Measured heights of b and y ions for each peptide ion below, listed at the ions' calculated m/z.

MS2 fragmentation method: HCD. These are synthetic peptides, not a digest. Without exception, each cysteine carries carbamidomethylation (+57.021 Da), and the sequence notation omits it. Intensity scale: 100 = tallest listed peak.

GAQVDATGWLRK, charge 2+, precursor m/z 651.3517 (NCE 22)
129.066 16 b(2)
147.113 7 y(1)
257.124 65 b(3)
303.214 10 y(2)
356.193 31 b(4)
416.298 9 y(3)
471.220 32 b(5)
523.293 28 y(9)^2
542.257 17 b(6)
578.299 22 b(11)^2
587.322 53 y(10)^2
659.399 40 y(5)
760.446 40 y(6)
831.484 50 y(7)
946.510 100 y(8)
1045.579 58 y(9)
1155.591 11 b(11)
1173.637 10 y(10)

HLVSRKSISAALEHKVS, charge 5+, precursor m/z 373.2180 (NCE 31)
106.050 54 y(1)
205.118 9 y(2)
235.640 15 y(4)^2
251.150 100 b(2)
270.164 8 b(7)^3
297.180 7 b(5)^2
300.161 7 y(5)^2
333.213 42 y(3)
336.870 4 b(9)^3
350.219 12 b(3)
356.703 34 y(6)^2
361.227 29 b(6)^2
384.228 7 b(11)^3
392.222 54 y(7)^2
404.743 34 b(7)^2
427.740 25 y(8)^2
437.251 8 b(4)
461.285 6 b(8)^2
470.272 54 y(4)
471.256 21 y(9)^2
504.801 7 b(9)^2
540.320 24 b(10)^2
575.838 24 b(11)^2
599.315 28 y(5)
632.380 12 b(12)^2
712.399 15 y(6)
713.412 9 y(13)^2
783.436 12 y(7)
829.478 5 b(15)^2

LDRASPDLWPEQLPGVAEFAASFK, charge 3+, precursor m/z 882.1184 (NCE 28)
147.113 1 y(1)
294.181 2 y(2)
381.213 3 y(3)
385.219 1 b(3)
434.730 2 b(8)^2
452.250 3 y(4)
456.257 1 b(4)
485.256 1 y(9)^2
513.766 5 y(10)^2
523.287 3 y(5)
527.769 9 b(9)^2
543.289 5 b(5)
562.293 59 y(11)^2
576.296 5 b(10)^2
618.835 5 y(12)^2
640.341 1 b(6)
640.817 2 b(11)^2
670.356 4 y(6)
682.864 1 y(13)^2
704.846 14 b(12)^2
747.385 4 y(14)^2
755.368 11 b(7)
761.388 24 b(13)^2
795.912 29 y(15)^2
799.398 4 y(7)
809.915 1 b(14)^2
868.452 29 b(8)
870.436 15 y(8)
887.960 1 b(16)^2
888.951 6 y(16)^2
923.478 1 b(17)^2
969.504 3 y(9)
1026.526 13 y(10)
1054.532 81 b(9)
1123.578 100 y(11)
1236.662 9 y(12)
1280.627 5 b(11)
1364.721 3 y(13)
1408.686 6 b(12)
1493.763 4 y(14)
1521.770 13 b(13)
1590.816 7 y(15)

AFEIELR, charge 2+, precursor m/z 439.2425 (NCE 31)
175.119 17 y(1)
219.113 29 b(2)
265.668 1 y(4)^2
288.203 41 y(2)
348.155 5 b(3)
403.724 1 y(6)^2
417.246 22 y(3)
461.239 1 b(4)
530.330 54 y(4)
590.282 1 b(5)
659.372 100 y(5)
806.441 6 y(6)